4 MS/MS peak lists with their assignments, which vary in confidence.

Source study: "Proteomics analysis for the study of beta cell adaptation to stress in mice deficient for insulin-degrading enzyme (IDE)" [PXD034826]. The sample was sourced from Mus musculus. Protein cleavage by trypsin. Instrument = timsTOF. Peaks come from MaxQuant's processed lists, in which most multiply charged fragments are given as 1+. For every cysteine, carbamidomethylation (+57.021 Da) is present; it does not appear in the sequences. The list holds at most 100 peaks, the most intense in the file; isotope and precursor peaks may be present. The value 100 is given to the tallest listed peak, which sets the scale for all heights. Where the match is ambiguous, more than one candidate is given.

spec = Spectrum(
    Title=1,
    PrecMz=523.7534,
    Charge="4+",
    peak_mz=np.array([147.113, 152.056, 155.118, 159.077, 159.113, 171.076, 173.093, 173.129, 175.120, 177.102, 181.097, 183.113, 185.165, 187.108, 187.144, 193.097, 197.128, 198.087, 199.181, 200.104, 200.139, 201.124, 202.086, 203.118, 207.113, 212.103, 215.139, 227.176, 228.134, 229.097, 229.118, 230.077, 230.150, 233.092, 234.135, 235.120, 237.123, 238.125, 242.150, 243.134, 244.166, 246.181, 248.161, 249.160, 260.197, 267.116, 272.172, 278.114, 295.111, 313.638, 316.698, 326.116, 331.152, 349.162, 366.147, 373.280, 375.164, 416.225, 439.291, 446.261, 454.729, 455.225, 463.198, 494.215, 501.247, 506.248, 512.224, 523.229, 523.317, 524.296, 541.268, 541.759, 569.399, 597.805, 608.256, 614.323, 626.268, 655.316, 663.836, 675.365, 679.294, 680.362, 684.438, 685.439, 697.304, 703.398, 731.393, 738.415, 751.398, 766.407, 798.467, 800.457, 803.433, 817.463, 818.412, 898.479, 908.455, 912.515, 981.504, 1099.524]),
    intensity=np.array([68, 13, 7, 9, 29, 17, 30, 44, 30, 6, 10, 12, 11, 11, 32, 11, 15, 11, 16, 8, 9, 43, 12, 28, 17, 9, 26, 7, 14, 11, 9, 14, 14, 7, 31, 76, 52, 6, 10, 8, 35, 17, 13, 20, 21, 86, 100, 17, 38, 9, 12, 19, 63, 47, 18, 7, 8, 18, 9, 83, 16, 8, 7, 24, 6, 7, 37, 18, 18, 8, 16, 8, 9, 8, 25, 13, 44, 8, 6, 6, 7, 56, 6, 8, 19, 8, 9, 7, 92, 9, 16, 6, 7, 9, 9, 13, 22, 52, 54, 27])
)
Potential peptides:
#1 HPNYNSWTLDN(+0.98)DIM(+15.99)LIK selected as M+1 (uncertain, 50%)
Peak annotations:
147.113,y1
260.197,y2
373.280,y3
187.144,y3++
235.120,b2
349.162,b3
512.224,b4
626.268,b5
313.638,b5++
569.399,y5-CH4SO
331.152,b3-H2O
494.215,b4-H2O
608.256,b5-H2O
375.164,int(PNY)

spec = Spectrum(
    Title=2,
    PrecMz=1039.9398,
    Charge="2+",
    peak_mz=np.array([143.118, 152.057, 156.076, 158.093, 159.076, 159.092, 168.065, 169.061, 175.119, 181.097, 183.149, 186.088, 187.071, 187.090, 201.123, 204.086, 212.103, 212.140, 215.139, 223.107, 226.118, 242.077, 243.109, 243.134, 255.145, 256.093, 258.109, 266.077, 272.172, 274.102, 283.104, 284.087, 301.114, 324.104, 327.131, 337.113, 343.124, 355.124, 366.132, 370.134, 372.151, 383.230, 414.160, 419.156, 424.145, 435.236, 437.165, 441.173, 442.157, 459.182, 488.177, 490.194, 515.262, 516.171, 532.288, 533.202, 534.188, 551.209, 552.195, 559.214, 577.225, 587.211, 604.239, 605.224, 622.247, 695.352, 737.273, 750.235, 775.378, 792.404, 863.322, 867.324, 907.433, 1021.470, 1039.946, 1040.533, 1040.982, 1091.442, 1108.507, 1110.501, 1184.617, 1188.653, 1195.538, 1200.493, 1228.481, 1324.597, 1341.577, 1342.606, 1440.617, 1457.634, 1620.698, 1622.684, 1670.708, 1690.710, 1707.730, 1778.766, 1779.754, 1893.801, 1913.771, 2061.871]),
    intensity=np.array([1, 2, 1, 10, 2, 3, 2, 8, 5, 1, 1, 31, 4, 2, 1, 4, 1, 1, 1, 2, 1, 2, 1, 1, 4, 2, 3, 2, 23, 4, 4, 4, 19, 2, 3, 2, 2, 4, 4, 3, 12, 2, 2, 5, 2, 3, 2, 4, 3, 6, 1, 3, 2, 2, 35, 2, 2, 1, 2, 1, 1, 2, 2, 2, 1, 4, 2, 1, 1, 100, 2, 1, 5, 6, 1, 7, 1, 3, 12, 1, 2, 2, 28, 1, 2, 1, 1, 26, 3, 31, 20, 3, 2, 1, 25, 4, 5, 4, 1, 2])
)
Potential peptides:
#1 YCCEHLLDHITNNQDF (favoured, 65%)
Peak annotations:
324.104,b2
750.235,b5
863.322,b6
1091.442,b8
1228.481,b9
1341.577,b10
1670.708,b13
1913.771,b15
1200.493,a9
1039.946,precursor++

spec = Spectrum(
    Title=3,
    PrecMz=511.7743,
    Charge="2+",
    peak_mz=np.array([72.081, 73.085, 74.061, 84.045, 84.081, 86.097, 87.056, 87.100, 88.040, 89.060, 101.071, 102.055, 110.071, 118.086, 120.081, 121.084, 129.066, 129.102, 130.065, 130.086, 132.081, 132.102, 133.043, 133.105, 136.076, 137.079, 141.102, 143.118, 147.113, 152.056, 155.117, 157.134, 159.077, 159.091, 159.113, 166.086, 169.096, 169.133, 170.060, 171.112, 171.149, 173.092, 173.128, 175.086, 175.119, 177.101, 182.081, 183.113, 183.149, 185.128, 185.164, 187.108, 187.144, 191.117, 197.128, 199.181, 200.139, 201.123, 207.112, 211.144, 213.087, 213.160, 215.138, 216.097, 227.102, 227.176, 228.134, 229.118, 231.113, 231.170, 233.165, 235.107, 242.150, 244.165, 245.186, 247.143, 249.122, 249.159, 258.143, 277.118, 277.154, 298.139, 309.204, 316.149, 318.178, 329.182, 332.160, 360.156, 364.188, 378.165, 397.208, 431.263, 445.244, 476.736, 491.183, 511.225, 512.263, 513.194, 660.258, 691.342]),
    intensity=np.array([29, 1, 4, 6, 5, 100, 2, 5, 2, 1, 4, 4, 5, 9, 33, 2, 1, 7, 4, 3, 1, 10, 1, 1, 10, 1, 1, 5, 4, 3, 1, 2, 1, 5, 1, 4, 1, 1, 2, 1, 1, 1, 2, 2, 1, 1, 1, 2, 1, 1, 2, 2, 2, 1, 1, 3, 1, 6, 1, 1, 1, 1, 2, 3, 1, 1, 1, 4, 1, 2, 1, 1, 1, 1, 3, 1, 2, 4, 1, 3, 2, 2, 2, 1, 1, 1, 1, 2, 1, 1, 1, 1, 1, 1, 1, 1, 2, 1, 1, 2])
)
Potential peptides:
#1 VESVFETLV (outside chance, 35%)
Peak annotations:
118.086,y1
231.170,y2
229.118,b2
316.149,b3
691.342,b6
213.160,y2-H2O
298.139,b3-H2O
397.208,b4-H2O
201.123,a2
159.113,int(SV-CO)
169.096,int(SV-H2O)
187.108,int(SV)
187.144,int(TL-CO)
197.128,int(TL-H2O)
215.138,int(TL)
247.143,int(VF)
249.122,int(FE-CO)
277.118,int(FE)
360.156,int(FET-H2O)
378.165,int(FET)
72.081,imm. V
74.061,imm. T
84.045,imm. E-H2O
86.097,imm. L/I
102.055,imm. E
120.081,imm. F
73.085,imm. V M+1
87.100,imm. L/I M+1
121.084,imm. F M+1

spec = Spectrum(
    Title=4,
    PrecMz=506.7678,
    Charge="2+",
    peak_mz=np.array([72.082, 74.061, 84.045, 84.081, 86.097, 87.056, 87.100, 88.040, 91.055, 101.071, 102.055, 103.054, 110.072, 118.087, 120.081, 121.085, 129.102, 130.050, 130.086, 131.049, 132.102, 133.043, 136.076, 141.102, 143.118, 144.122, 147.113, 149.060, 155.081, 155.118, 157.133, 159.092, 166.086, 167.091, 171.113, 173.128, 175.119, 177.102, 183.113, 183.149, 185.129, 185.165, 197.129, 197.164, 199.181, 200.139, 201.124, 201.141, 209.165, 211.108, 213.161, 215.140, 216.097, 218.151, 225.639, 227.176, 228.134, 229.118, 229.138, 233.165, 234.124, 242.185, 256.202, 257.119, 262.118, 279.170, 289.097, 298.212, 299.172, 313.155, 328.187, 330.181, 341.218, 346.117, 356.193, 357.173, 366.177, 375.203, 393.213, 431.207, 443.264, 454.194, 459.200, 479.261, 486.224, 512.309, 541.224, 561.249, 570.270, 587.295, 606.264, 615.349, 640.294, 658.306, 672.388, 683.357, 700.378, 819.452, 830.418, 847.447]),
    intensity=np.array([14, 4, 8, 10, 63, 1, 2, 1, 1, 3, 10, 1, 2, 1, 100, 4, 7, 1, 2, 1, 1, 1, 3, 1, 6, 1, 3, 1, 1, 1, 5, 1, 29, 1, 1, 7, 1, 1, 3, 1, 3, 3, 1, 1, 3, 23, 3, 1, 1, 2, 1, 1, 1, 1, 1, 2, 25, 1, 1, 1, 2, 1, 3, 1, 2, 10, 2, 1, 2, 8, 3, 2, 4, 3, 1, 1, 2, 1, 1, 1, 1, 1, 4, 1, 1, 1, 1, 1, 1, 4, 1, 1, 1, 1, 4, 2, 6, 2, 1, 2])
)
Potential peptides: unidentified